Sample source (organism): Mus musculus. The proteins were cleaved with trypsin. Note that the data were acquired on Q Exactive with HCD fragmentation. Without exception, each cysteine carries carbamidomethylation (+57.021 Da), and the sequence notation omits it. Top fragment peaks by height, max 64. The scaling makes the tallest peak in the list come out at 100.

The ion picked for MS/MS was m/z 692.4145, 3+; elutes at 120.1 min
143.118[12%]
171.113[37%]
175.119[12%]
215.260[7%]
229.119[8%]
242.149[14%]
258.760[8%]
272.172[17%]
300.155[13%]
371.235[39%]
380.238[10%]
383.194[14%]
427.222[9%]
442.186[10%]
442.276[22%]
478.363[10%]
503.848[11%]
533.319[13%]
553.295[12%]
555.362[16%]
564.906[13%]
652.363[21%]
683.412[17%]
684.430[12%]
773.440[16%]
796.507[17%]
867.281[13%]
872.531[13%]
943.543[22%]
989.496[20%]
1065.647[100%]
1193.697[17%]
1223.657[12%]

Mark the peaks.
175.119 = y1 +R | 272.172 = y2 +P | 371.235 = y3 +V | 442.276 = y4 +A | 555.362 = y5 +L | 683.412 = y6 +Q | 796.507 = y7 +L | 1065.647 = y10 +PTA | 533.319 = y10^2+ | 1193.697 = y11 +Q | 171.113 = b2 +AV | 300.155 = b3 +E | 553.295 = b6-H2O | 652.363 = b7-H2O | 143.118 = a2 | 229.119 = internal VE | 242.149 = internal IQ

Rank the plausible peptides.
AVEVATVVIQPTALQLAVPR
Chance of being right: 99%

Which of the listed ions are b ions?
b2 and b3.

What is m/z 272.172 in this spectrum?
mz=272.172; ion=y2; description=the last 2 residues (PR), charge 1+

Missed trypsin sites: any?
Missed cleavages: none.